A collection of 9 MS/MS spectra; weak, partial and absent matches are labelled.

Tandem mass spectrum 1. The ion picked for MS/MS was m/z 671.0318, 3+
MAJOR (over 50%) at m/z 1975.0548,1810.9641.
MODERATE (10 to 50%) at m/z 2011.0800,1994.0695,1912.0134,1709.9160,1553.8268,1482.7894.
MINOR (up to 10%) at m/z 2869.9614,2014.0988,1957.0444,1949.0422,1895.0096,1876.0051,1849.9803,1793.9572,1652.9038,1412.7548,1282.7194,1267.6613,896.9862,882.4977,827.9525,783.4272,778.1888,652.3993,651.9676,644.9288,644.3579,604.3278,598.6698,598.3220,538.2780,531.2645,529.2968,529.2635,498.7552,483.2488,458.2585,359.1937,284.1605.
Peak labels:
* 652.40 = y5
* 783.43 = y6
* 882.50 = y7
* 1282.72 = y9
* 1482.79 = y11
* 1553.83 = y12
* 1652.90 = y13
* 1709.92 = y14
* 1810.96 = y15
* 604.33 = y15+++
* 1912.01 = y16
* 359.19 = b4
* 458.26 = b5
* 529.30 = b6
* 1793.96 = y15-NH3
* 896.99 = y15-H2O++
* 1895.01 = y16-NH3
* 284.16 = b3-H2O
* 2011.08 = precursor
Plausible peptides:
  VTTGVAAEWK[hydroxyisobutyryl]VMNILHR, fairly confident, 85%
Formula: C90H147N25O25S; Intensity explained: 68%; Bond coverage: 10 of 16; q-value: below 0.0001

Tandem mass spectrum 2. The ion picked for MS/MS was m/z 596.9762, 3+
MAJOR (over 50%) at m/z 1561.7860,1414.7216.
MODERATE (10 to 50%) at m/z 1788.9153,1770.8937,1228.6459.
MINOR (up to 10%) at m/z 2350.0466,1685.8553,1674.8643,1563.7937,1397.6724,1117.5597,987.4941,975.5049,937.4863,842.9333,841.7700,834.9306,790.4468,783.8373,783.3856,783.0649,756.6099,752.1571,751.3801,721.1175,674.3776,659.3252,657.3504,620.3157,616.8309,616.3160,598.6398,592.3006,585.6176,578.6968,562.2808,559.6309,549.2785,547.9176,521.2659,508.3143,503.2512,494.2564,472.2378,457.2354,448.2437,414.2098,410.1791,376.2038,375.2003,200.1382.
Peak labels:
* 562.28 = y4
* 659.33 = y5
* 987.49 = y7
* 494.26 = y7++
* 1228.65 = y9
* 1414.72 = y10
* 1561.79 = y11
* 521.27 = y11+++
* 1674.86 = y12
* 375.20 = b3
* 674.38 = b5
* 549.28 = y8-H2O++
* 1397.67 = y10-NH3
* 657.35 = b5-NH3
* 200.14 = a2
* 1788.92 = precursor
Plausible peptides:
  NLFWIQK[hydroxyisobutyryl]NPYSHR, fairly confident, 90%
Formula: C84H121N23O21; Intensity explained: 74%; Bond coverage: 8 of 12; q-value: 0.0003

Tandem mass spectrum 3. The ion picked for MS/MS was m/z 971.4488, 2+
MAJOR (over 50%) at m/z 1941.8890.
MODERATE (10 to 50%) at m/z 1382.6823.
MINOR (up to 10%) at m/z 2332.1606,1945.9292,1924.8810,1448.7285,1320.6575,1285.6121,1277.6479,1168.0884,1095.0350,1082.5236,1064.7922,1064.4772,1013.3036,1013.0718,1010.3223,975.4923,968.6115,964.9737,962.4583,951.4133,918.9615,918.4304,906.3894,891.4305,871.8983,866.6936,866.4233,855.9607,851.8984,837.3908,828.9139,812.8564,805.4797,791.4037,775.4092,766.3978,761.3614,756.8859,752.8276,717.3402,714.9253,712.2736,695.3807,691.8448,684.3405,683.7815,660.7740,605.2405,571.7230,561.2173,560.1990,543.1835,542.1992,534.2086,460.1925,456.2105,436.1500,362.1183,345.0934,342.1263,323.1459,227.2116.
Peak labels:
* 791.40 = y5
* 1285.61 = y9
* 1382.68 = y10
* 691.84 = y10++
* 871.90 = y13++
* 342.13 = b3-H2O
* 542.20 = b5-H2O
* 543.18 = b5-NH3
* 1941.89 = precursor
Plausible peptides:
  QAC[Carbamidomethyl]AEPFEAFEK[hydroxyisobutyryl]C[Carbamidomethyl]LR, doubtful, 30%

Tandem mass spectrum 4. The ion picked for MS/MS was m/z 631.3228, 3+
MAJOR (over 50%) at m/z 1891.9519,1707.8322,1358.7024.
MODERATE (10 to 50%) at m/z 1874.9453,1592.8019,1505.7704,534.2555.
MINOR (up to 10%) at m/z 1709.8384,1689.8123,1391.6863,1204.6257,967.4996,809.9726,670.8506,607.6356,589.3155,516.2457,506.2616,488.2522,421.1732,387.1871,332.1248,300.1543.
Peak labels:
* 1204.63 = y9
* 1358.70 = y11
* 1505.77 = y12
* 1592.80 = y13
* 1707.83 = y14
* 300.15 = b3
* 387.19 = b4
* 534.26 = b5
* 1689.81 = y14-H2O
* 516.25 = b5-H2O
* 506.26 = a5
* 1891.95 = precursor
Plausible peptides:
  ALDSFPGPPK[hydroxyisobutyryl]HWLFGH, tentative, 40%

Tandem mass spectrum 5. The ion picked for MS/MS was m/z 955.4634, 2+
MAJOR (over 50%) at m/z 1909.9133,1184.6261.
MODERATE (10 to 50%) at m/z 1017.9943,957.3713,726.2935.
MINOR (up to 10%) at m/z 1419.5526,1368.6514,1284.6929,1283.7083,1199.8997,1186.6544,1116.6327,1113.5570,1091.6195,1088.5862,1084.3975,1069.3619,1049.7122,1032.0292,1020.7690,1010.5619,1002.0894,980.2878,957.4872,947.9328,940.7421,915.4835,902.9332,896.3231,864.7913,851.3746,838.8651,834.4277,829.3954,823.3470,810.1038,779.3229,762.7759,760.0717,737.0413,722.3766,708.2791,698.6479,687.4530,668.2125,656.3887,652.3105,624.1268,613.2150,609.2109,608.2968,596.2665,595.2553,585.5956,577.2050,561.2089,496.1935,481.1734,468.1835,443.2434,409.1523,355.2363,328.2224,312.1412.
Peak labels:
* 1184.63 = y10
* 1283.71 = y11
* 409.15 = b3
* 496.19 = b4
* 726.29 = b6
* 823.35 = b7
* 609.21 = b5-H2O
* 708.28 = b6-H2O
* 652.31 = b11-H2O++
* 1909.91 = precursor
Plausible peptides:
  TC[Carbamidomethyl]FSMVPALQK[Carboxymethyl]ELDGR, doubtful, 35%

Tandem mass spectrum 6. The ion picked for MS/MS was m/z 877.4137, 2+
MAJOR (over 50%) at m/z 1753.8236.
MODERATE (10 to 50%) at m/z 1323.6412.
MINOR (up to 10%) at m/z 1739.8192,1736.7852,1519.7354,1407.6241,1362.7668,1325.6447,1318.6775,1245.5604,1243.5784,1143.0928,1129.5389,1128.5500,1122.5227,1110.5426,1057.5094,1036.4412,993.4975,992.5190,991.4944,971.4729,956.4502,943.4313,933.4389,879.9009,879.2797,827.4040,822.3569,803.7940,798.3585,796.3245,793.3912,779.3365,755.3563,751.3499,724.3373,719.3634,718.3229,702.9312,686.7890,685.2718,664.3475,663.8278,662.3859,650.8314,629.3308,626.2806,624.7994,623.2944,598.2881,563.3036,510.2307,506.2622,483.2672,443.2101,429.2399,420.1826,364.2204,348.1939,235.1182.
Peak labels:
* 563.30 = y4
* 664.35 = y5
* 793.39 = y6
* 956.45 = y7
* 1057.51 = y8
* 1128.55 = y9
* 1243.58 = y10
* 1519.74 = y12
* 348.19 = b3
* 626.28 = b5
* 798.36 = b7
* 1110.54 = y9-H2O
* 751.35 = y12-H2O++
* 943.43 = b8-H2O
* 598.29 = a5
* 1753.82 = precursor
Plausible peptides:
  YALYDATYETK[Lactyl]ESK, leaning, 75%
  YALYDATYETKESK[Lactyl], doubtful, 15%
Too few site-determining ions to place the modification firmly.

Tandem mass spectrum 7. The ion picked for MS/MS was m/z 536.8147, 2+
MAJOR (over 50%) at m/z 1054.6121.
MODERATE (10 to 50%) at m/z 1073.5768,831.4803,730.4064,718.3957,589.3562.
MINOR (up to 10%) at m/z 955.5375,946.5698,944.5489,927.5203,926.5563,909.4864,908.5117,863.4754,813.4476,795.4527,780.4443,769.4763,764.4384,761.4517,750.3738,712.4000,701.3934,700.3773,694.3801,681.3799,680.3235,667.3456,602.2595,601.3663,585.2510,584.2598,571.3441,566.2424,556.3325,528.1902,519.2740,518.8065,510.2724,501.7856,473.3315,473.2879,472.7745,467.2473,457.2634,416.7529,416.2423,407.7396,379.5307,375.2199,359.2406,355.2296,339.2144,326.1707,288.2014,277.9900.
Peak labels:
* 375.22 = y3
* 589.36 = y4
* 718.40 = y5
* 831.48 = y6
* 416.24 = y6++
* 944.55 = y7
* 355.23 = b3
* 571.34 = y4-H2O
* 700.38 = y5-H2O
* 407.74 = y6-NH3++
* 926.56 = y7-H2O
* 927.52 = y7-NH3
* 467.25 = b4-NH3
* 681.38 = b5-NH3
* 780.44 = b6-NH3
* 908.51 = b7-H2O
* 909.49 = b7-NH3
* 457.26 = int LEK[hydroxyisobutyryl]
* 556.33 = int LEK[hydroxyisobutyryl]V
Plausible peptides:
  QILEK[hydroxyisobutyryl]VEK, fairly confident, 90%
Formula: C48H85N11O16; Intensity explained: 36%; Bond coverage: 5 of 7; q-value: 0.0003

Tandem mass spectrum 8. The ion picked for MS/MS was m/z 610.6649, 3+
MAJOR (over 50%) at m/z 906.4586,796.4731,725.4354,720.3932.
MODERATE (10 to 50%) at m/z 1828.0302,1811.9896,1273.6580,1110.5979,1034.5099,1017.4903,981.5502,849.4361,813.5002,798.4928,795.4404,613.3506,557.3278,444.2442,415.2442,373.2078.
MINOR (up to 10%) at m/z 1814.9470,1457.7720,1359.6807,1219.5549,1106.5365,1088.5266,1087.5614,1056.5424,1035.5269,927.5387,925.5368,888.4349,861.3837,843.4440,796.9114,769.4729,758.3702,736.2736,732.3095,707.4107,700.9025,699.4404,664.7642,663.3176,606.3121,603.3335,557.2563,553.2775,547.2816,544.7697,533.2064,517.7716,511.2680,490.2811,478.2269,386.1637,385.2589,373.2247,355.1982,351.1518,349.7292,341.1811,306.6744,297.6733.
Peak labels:
* 373.21 = y3
* 444.24 = y4
* 557.33 = y5
* 720.39 = y6
* 849.44 = y7
* 906.46 = y8
* 1034.51 = y9
* 553.28 = y10++
* 306.67 = b4++
* 725.44 = b5
* 796.47 = b6
* 981.55 = b8
* 1110.60 = b9
* 1273.66 = b10
* 1457.77 = b12
* 355.20 = y3-H2O
* 888.43 = y8-H2O
* 1017.49 = y9-NH3
* 1088.53 = y10-NH3
* 544.77 = y10-NH3++
* 297.67 = b4-H2O++
* 547.28 = b9-NH3++
* 386.16 = int AQGE
Plausible peptides:
  HIFK[hydroxyisobutyryl]LAQGEYIAPEK, fairly confident, 90%
Formula: C86H132N20O24; Intensity explained: 72%; Bond coverage: 9 of 14; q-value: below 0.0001

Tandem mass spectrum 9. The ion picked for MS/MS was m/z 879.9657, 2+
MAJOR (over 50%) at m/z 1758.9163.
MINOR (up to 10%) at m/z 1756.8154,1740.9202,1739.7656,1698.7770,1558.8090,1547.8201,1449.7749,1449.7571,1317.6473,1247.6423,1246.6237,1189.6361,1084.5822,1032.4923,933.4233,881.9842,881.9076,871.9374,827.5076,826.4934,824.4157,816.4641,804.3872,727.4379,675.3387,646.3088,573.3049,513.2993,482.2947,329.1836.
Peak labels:
* 675.34 = y6
* 804.39 = y7
* 933.42 = y8
* 1032.49 = y9
* 1246.62 = y10
* 1317.65 = y11
* 1558.81 = y14
* 329.18 = b4
* 513.30 = b6
* 727.44 = b7
* 826.49 = b8
* 1084.58 = b10
* 1758.92 = precursor
Plausible peptides:
  LSGALAK[hydroxyisobutyryl]VEESEGNLR, fairly confident, 90%
Formula: C74H127N21O28; Intensity explained: 77%; Bond coverage: 8 of 15; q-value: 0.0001

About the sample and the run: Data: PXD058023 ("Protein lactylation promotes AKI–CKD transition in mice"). The material is from Mus musculus. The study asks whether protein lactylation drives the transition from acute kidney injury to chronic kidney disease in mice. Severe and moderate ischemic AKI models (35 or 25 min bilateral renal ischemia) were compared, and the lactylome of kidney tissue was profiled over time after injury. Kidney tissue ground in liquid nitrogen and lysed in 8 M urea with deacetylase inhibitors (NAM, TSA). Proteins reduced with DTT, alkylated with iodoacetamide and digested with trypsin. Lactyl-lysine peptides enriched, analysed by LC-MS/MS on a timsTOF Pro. Digestion enzyme: trypsin. Note that the instrument was timsTOF Pro. Multiply charged fragments may be listed at their singly charged m/z, since the data were charge-deconvoluted.